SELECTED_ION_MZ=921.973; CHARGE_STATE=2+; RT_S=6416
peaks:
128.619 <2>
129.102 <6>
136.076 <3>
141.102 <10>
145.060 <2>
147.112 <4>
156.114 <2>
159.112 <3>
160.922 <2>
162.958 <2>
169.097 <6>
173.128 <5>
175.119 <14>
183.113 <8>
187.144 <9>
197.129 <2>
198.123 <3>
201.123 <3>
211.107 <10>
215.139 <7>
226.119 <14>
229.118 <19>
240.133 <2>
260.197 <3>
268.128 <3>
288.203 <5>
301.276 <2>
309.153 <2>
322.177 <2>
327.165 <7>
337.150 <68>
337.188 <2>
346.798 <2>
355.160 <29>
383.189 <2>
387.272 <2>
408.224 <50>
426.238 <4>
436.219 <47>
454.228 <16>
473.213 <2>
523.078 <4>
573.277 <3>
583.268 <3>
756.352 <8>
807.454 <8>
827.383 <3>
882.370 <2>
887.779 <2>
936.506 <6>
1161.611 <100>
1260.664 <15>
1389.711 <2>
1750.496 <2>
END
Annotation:
y1+ 175.119
y2+ 288.203
y3+ 387.272
y7+ 807.454
y8+ 936.506
y10+ 1161.611
y11+ 1260.664
y12+ 1389.711
b2+ 211.107
b3+ 268.128
b4+ 355.160
b5+ 454.228
b6+ 583.268
b4-H2O+ 337.150
b5-H2O+ 436.219
a2+ 183.113
a3+ 240.133
a4+ 327.165
int GS 145.060
int VP 197.129
int PQ-CO 198.123
int VE-CO 201.123
int PQ 226.119
int VE 229.118
Rank 1: (pyro)-QVGSVEVPQEAFMAVLR (confidence 99%)
PTMs: cyclisation to pyroglutamate on the N-terminus
Matched intensity: 71%
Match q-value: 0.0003
Protein: Elongation factor 4 (lepA, A0A0B6AJY3)
Protein positions: 587-603
Taxon: Priestia megaterium
Order taken from the database: Q1-V2, P8-Q9, A11-A14

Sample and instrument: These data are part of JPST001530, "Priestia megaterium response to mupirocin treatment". The origin of the sample is Priestia megaterium NBRC 15308 = ATCC 14581. Conditions of this sample: strain: NBRC 15308 (ATCC 14581). Protein digestion was performed with trypsin. The instrument was Q Exactive.